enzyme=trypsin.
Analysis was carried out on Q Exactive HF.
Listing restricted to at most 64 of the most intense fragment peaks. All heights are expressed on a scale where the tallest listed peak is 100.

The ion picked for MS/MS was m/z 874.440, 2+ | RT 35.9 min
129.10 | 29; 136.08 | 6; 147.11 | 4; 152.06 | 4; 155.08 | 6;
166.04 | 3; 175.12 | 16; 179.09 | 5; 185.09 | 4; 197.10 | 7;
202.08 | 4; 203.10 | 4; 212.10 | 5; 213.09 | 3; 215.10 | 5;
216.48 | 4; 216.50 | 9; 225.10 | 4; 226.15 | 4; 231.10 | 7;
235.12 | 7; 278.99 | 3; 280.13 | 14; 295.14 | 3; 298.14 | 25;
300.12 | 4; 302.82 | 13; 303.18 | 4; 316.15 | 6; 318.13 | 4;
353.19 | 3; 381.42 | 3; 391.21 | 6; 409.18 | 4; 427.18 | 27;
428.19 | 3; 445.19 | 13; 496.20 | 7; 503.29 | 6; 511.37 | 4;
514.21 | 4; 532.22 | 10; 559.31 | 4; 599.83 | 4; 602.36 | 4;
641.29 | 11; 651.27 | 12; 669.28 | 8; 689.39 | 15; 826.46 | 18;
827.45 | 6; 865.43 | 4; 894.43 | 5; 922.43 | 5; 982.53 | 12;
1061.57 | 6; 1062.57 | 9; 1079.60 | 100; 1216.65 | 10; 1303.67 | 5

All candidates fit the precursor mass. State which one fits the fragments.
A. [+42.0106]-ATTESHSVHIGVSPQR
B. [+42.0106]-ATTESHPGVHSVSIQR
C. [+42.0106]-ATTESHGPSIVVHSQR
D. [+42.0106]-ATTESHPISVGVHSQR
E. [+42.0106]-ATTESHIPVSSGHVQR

B: [+42.0106]-ATTESHPGVHSVSIQR.

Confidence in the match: near certain, 99%
Peak assignments: y10 (1079.60), b4-18 (427.18), b3-18 (298.14), y7 (826.46), y1 (175.12), y6 (689.39), b4 (445.19), b6-18 (651.27), y9 (982.53), a6 (641.29), y11 (1216.65), b5 (532.22), y10-17 (1062.57), b6 (669.28), internal TE (231.10), internal HP (235.12), internal SH-28 (197.10), b3 (316.15), internal PG (155.08), y10-18 (1061.57), internal HPGV (391.21), y4 (503.29), b2 (215.10), a9 (894.43), b9 (922.43), y12 (1303.67), precursor-18^2 (865.43), internal SH (225.10), y11-18^2 (599.83), y5 (602.36), internal TES-18 (300.12), b5-18 (514.21), internal TT-18 (185.09), internal TT (203.10), y2 (303.18), internal TES (318.13), internal TE-18 (213.09)